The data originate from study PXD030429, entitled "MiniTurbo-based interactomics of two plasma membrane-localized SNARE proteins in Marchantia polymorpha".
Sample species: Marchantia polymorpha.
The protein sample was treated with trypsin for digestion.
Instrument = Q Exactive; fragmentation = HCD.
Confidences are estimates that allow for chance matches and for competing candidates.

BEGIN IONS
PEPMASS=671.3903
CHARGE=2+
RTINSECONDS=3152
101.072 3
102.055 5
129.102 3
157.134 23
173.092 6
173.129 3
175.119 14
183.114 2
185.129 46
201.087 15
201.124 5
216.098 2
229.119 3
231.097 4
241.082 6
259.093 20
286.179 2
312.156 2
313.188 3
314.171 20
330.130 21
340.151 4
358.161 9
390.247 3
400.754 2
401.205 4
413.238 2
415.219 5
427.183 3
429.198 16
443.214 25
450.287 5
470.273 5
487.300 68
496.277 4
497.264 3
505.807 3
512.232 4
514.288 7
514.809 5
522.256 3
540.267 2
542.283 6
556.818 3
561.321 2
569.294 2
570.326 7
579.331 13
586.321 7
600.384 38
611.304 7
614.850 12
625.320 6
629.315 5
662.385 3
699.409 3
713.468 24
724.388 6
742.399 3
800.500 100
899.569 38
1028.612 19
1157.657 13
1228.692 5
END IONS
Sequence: IAEEVSIIPSKR [confident]
Chemical formula: C59H104N16O19; Monoisotopic mass: 1340.7664 Da; Mass error: -0.2 ppm; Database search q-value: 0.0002; From protein: 40S ribosomal protein S17 (AXG93_700s1060, A0A176WPF4); Location: 34-45; Protein's organism: Marchantia polymorpha; Measured neutral mass: 1340.766 Da
Fragment assignments:
| m/z | ion |
|---|---|
| 102.055 | immonium E |
| 157.134 | a2 |
| 173.092 | internal-AE-CO |
| 173.129 | internal-SI-CO |
| 175.119 | y1 |
| 183.114 | internal-SI-H2O |
| 185.129 | b2 |
| 201.087 | internal-AE |
| 201.124 | internal-SI |
| 229.119 | internal-EV |
| 231.097 | internal-EE-CO |
| 241.082 | internal-EE-H2O |
| 259.093 | internal-EE |
| 286.179 | a3 |
| 313.188 | internal-PSK |
| 314.171 | b3 |
| 330.130 | internal-AEE |
| 340.151 | internal-EEV-H2O |
| 358.161 | internal-EEV |
| 390.247 | y3 |
| 400.754 | y7^2 |
| 415.219 | a4 |
| 429.198 | internal-AEEV |
| 443.214 | b4 |
| 450.287 | y8^2 |
| 470.273 | y4-NH3 |
| 487.300 | y4 |
| 505.807 | y9-H2O^2 |
| 514.288 | a5 |
| 514.809 | y9^2 |
| 542.283 | b5 |
| 570.326 | y10-H2O^2 |
| 579.331 | y10^2 |
| 600.384 | y5 |
| 611.304 | b6-H2O |
| 614.850 | y11^2 |
| 629.315 | b6 |
| 662.385 | precursor-H2O^2 |
| 713.468 | y6 |
| 724.388 | b7-H2O |
| 742.399 | b7 |
| 800.500 | y7 |
| 899.569 | y8 |
| 1028.612 | y9 |
| 1157.657 | y10 |
| 1228.692 | y11 |